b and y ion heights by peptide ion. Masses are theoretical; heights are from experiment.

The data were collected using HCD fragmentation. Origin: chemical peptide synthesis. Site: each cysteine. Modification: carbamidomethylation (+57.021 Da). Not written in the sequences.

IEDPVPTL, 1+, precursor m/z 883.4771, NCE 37
- 330.202 (1.00) y3,
- 358.161 (0.64) b3,
- 233.150 (0.59) y2,
- 243.134 (0.25) b2,
- 455.214 (0.19) b4,
- 554.282 (0.04) b5,
- 132.102 (0.03) y1,
- 429.271 (0.02) y4

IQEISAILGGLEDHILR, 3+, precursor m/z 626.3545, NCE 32
- 1009.543 (1.00) y9,
- 242.150 (0.77) b2,
- 1122.627 (0.55) y10,
- 697.394 (0.53) y13(2+),
- 561.817 (0.49) y10(2+),
- 371.193 (0.47) b3,
- 818.457 (0.38) y15(2+),
- 505.275 (0.36) y9(2+),
- 618.359 (0.25) y11(2+),
- 952.521 (0.24) y8,
- 753.936 (0.22) y14(2+),
- 782.416 (0.21) y6,
- 538.346 (0.18) y4,
- 653.878 (0.16) y12(2+),
- 653.373 (0.12) y5,
- 175.119 (0.09) y1,
- 1235.711 (0.09) y11,
- 895.500 (0.08) y7,
- 476.764 (0.08) y8(2+),
- 288.203 (0.08) y2,
- 1393.780 (0.06) y13,
- 642.346 (0.06) b6,
- 401.287 (0.06) y3,
- 755.430 (0.05) b7,
- 484.277 (0.04) b4,
- 882.486 (0.04) y16(2+),
- 448.253 (0.03) y7(2+),
- 1306.748 (0.03) y12,
- 269.677 (0.02) y4(2+),
- 571.309 (0.02) b5

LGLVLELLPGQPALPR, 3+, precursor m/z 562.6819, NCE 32
- 553.346 (1.00) y5,
- 835.478 (0.50) y8,
- 277.176 (0.28) y5(2+),
- 418.243 (0.21) y8(2+),
- 625.392 (0.21) b6,
- 738.476 (0.18) b7,
- 456.293 (0.13) y4,
- 284.197 (0.12) b3,
- 272.172 (0.11) y2,
- 383.265 (0.07) b4,
- 385.256 (0.07) y3,
- 496.349 (0.06) b5,
- 681.404 (0.04) y6,
- 851.560 (0.04) b8,
- 171.113 (0.03) b2,
- 474.785 (0.03) y9(2+),
- 175.119 (0.03) y1

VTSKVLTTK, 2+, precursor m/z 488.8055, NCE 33
- 776.488 (1.00) y7,
- 439.271 (0.93) y8(2+),
- 147.113 (0.53) y1,
- 877.535 (0.52) y8,
- 561.361 (0.48) y5,
- 201.123 (0.35) b2,
- 462.292 (0.32) y4,
- 388.747 (0.30) y7(2+),
- 349.208 (0.24) y3,
- 248.160 (0.23) y2,
- 689.456 (0.22) y6,
- 416.250 (0.10) b4,
- 345.231 (0.09) y6(2+),
- 515.319 (0.07) b5,
- 628.403 (0.05) b6,
- 729.451 (0.05) b7,
- 830.498 (0.04) b8

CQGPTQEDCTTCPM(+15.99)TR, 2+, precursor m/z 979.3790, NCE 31
- 520.255 (1.00) y4,
- 1157.438 (0.55) y9,
- 1286.481 (0.54) y10,
- 346.118 (0.50) b3,
- 289.096 (0.48) b2,
- 1042.411 (0.37) y8,
- 680.285 (0.32) y5,
- 835.334 (0.20) y14(2+),
- 781.333 (0.18) y6,
- 882.381 (0.16) y7,
- 806.824 (0.14) y13(2+)

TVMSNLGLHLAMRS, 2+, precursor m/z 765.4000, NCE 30
- 884.477 (1.00) y8,
- 665.342 (0.88) y12(2+),
- 201.123 (0.68) b2,
- 714.372 (0.58) y6,
- 1198.636 (0.51) y11,
- 1329.677 (0.50) y12,
- 464.229 (0.36) y4,
- 599.822 (0.32) y11(2+),
- 577.313 (0.32) y5,
- 997.561 (0.29) y9,
- 1111.604 (0.24) y10,
- 827.456 (0.20) y7,
- 332.164 (0.13) b3,
- 714.876 (0.13) y13(2+),
- 393.191 (0.12) y3,
- 556.306 (0.11) y10(2+),
- 1066.571 (0.10) b10,
- 953.487 (0.10) b9,
- 712.879 (0.10) b13(2+),
- 646.323 (0.10) b6,
- 442.742 (0.08) y8(2+),
- 262.151 (0.08) y2,
- 499.284 (0.06) y9(2+),
- 419.196 (0.06) b4,
- 533.239 (0.05) b5,
- 1137.609 (0.04) b11,
- 477.247 (0.03) b9(2+)